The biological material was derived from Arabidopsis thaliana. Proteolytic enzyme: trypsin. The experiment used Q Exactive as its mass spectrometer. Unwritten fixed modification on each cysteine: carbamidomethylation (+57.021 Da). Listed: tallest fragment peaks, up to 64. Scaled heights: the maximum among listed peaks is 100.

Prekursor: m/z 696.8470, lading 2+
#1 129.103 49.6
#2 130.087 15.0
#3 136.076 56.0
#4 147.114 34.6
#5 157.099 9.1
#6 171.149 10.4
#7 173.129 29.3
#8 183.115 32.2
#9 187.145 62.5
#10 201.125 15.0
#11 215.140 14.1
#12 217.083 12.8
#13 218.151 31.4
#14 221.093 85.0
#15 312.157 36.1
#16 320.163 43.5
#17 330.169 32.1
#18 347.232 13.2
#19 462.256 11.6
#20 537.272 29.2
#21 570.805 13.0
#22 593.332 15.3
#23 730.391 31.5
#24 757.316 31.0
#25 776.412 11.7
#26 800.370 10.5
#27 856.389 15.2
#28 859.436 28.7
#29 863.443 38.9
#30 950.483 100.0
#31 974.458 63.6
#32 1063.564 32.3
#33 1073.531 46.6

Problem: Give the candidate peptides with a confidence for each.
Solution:
1) YGVVDEHFEVAK (confident, 99%)

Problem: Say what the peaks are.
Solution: b2 at 221.093 | y8 at 974.458 | imm. Y at 136.076 | y1-H2O at 129.103 | y9 at 1073.531 | b3 at 320.163 | y1 at 147.114 | y6 at 730.391 | y2 at 218.151 | y9++ at 537.272 | y7 at 859.436 | y5 at 593.332 | y2-NH3 at 201.125 | y1-NH3 at 130.087 | internal-GV at 157.099

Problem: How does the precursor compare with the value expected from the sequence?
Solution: The error is +5.2 ppm, given a calculated m/z of 696.8433.

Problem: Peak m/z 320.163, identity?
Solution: The peak at m/z 320.163 is b3: the first 3 residues (YGV), charge 1+.

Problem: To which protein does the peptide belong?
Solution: Anaerobic nitrite reductase AHB1 (AHB1, O24520), residues 107 to 118.